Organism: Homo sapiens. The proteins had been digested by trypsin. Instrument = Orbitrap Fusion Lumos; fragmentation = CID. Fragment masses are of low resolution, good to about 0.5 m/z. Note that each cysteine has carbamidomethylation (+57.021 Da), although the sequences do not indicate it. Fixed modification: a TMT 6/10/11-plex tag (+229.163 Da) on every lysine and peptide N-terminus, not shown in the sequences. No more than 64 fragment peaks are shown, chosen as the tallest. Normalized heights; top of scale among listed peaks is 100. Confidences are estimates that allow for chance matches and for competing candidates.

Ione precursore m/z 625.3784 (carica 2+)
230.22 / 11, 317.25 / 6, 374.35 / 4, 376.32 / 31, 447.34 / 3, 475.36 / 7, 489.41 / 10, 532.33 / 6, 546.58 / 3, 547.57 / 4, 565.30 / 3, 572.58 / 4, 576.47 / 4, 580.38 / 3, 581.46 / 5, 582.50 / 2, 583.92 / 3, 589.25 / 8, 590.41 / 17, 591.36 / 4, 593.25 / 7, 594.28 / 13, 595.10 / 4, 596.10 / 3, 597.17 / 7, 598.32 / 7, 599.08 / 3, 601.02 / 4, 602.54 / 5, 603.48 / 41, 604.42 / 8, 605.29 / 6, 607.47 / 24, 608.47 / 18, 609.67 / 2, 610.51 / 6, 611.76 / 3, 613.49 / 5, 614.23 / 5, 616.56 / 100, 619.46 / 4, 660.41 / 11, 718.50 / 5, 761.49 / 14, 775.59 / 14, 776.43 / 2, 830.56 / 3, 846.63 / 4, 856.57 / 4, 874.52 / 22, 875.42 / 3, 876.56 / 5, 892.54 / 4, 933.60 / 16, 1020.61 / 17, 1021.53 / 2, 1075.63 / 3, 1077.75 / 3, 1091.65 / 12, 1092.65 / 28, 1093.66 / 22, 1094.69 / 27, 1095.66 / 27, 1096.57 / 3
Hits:
* SGTGQTIK - 99%
Formula: C48[13C]8H98N12[15N]2O17
Mass error: -1.7 ppm
From protein: DnaJ homolog subfamily B member 14 (DNAJB14, Q8TBM8)
Species: Homo sapiens
Neutral mass: 1248.742 Da
Order not shown by the fragments: none
Peak identities:
- 616.56: prec-H2O++
- 376.32: y1
- 874.52: b7
- 590.41: y3
- 933.60: y7
- 761.49: b6
- 775.59: y5
- 660.41: b5
- 489.41: y2
- 475.36: b3
- 532.33: b4
- 317.25: b1
- 876.56: y6
- 718.50: y4
- 856.57: b7-H2O
- 591.36: y3 M+1
- 374.35: b2
- 447.34: a3
- 875.42: b7 M+1
- 776.43: y5 M+1